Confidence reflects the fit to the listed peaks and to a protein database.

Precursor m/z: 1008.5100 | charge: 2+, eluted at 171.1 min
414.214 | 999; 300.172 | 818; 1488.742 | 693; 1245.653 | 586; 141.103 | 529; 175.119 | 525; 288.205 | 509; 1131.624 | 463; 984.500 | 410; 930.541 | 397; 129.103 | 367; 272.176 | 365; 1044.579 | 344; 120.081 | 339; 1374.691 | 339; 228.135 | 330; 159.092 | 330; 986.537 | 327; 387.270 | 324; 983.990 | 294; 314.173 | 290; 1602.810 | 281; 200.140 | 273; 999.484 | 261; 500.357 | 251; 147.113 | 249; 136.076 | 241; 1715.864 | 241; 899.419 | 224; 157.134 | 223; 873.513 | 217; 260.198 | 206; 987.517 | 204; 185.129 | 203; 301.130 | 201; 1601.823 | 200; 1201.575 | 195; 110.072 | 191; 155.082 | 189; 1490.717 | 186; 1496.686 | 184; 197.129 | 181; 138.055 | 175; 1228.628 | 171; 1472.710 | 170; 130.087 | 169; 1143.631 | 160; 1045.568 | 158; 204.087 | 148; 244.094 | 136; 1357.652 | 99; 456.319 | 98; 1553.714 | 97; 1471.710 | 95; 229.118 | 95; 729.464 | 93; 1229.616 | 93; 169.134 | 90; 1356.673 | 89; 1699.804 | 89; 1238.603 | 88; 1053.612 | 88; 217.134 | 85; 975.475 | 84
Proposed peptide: IWNLNENSNGGSTQLVLR at M+1 (80%); IWNLN[+0.9840]ENSNGGSTQLVLR (5%)
Precursor neutral mass: 2015.005 Da (M+1 peak)
Peak labels (top candidate): 159.092 imm(W); 175.119 y1; 200.140 int NL-CO; 228.135 int NL; 244.094 int NE; 272.176 a2; 288.205 y2; 300.172 b2; 301.130 int WN; 387.270 y3; 414.214 b3; 500.357 y4; 729.464 y6; 873.513 y8; 930.541 y9; 1044.579 y10; 1131.624 y11; 1228.628 y12-NH3; 1245.653 y12; 1356.673 y13-H2O; 1357.652 y13-NH3; 1374.691 y13; 1471.710 y14-NH3; 1472.710 y14-NH3 iso1; 1488.742 y14; 1601.823 y15; 1715.864 y16

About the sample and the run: This one is from Homo sapiens. Conditions of this sample: material: cells; extract: HLA class I bound peptides (immunoprecipitation); fraction: SCX fraction 2. The fragments were produced by HCD.